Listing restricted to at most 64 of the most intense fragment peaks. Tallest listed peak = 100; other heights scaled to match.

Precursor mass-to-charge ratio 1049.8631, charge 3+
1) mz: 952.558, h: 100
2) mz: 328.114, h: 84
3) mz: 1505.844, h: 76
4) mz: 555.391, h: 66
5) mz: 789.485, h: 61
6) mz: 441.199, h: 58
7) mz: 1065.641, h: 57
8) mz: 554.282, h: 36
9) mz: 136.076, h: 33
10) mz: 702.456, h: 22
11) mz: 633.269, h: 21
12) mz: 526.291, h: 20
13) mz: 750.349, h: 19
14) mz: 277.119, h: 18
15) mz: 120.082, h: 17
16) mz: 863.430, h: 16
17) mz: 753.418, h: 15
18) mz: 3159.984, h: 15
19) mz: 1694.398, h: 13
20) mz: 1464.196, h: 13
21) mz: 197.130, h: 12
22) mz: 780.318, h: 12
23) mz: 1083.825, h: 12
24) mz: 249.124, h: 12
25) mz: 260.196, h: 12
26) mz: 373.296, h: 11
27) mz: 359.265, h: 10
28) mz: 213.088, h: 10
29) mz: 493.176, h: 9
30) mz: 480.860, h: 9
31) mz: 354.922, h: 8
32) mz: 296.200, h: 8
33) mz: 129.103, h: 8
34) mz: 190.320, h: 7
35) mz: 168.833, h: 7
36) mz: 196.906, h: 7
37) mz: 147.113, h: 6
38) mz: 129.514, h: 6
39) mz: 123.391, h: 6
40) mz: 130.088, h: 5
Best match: EFVSMGVISDGNSYGVPDDLLYSFPVVIK
P(correct): 90%
Alternative assignments: none in contention
Modifications: none | Chemical formula: C145H219N31O45S | Calculated mass: 3146.5522 Da | Error: +4.8 ppm | Share of listed intensity explained: 83% | Backbone bonds with an ion: 12 of 28 | Source protein: Malate dehydrogenase, cytoplasmic (MDH1, P40925) | Protein's organism: Homo sapiens | Precursor neutral mass: 3146.567 Da
Annotated peaks: 120.08 is immonium F, 129.10 is y1-H2O, 130.09 is y1-NH3, 136.08 is immonium Y, 147.11 is y1, 197.13 is VP internal, 213.09 is PD internal, 249.12 is a2, 260.20 is y2, 277.12 is b2, 296.20 is PVV internal, 328.11 is PDD internal, 359.27 is y3, 441.20 is PDDL internal, 554.28 is PDDLL internal, 555.39 is y5, 633.27 is b6-H2O, 702.46 is y6, 750.35 is b7, 753.42 is y13²⁺, 789.49 is y7, 863.43 is b8, 952.56 is y8, 1065.64 is y9, 1505.84 is y13

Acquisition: In terms of species, the sample is from Homo sapiens. The fragmentation method was HCD.